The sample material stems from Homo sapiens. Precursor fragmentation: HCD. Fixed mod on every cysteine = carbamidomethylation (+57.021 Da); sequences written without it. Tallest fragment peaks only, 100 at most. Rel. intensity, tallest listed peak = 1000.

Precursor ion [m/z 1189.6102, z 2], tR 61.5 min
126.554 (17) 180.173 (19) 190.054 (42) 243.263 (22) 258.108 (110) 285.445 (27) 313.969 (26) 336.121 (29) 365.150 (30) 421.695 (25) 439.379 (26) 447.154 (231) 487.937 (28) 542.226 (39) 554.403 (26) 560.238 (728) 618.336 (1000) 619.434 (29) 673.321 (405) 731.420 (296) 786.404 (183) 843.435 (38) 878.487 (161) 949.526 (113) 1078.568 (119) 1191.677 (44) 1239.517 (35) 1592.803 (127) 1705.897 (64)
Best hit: (ac)-M(ox)EQLLLGEQSLEAFLPAFQR, 0.99
Molecular formula: C107H168N26O33S
Explained intensity: 91%
Protein: Vacuolar protein sorting-associated protein 37D (VPS37D, Q86XT2)
Location: 134-153
Protein's organism: Homo sapiens
Measured neutral mass: 2377.206 Da
Order not fixed by the main ion series: E2-Q3, E8-L11, P16-R20
Peak assignments:
m/z 618.336: y5
m/z 560.238: b4
m/z 673.321: b5
m/z 731.420: y6
m/z 447.154: b3
m/z 786.404: b6
m/z 878.487: y7
m/z 1592.803: y14
m/z 1078.568: y9
m/z 949.526: y8
m/z 258.108: EQ internal
m/z 1705.897: y15
m/z 190.054: b1
m/z 542.226: b4-H2O
m/z 843.435: b7